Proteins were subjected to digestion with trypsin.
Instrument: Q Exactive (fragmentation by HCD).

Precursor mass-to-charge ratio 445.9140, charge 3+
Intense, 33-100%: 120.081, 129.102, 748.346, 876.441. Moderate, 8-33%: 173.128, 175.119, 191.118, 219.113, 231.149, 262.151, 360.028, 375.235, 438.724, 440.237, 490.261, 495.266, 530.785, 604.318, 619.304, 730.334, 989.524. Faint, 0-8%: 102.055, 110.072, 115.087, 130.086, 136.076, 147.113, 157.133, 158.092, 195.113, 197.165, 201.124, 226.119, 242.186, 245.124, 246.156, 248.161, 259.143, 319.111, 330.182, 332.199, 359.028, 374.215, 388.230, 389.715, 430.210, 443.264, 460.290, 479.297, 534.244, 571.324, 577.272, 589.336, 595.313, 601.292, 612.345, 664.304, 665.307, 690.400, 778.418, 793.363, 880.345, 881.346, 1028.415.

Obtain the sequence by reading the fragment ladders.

Charge 3+ and m/z 445.9140 put the neutral mass of the precursor at 1334.720 Da.

The y ions, taken from the C-terminus, build up from water plus a proton (19.018):
y1 175.119: +156.101 = R
y2 262.151: +87.032 = S
y3 375.235: +113.084 = L/I
y4 490.261: +115.026 = D
y5 619.304: +129.043 = E
y6 748.346: +129.042 = E
y7 876.441: +128.095 = K
y8 989.524: +113.083 = L/I
Step from the final y ion to the whole peptide (MH+): 346.20 = a gap that this step does not resolve

Putting the steps together: (346.20 Da)LKEEDLSR. This is not a full sequence. Leu and Ile weigh the same, so both are written L.

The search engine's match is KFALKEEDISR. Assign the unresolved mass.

346.20 = KFA (calculated 346.200)
Total: 1334.719 Da calculated, 1334.720 Da from the precursor.

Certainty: 99%
Assignments: 102.055 E immonium, 120.081 F immonium, 158.092 y1-NH3, 173.128 internal-IS-CO, 175.119 y1, 191.118 internal-FA-CO, 201.124 internal-IS, 219.113 internal-FA, 242.186 internal-LK, 245.124 y2-NH3, 259.143 b2-NH3, 262.151 y2, 330.182 b3-NH3, 332.199 internal-FAL, 375.235 y3, 430.210 y7-NH3²⁺, 438.724 y7²⁺, 440.237 precursor-NH3³⁺, 443.264 b4-NH3, 460.290 b4, 490.261 y4, 495.266 y8²⁺, 530.785 y9²⁺, 595.313 y10-H2O²⁺, 601.292 y5-H2O, 604.318 y10²⁺, 619.304 y5, 730.334 y6-H2O, 748.346 y6, 876.441 y7, 989.524 y8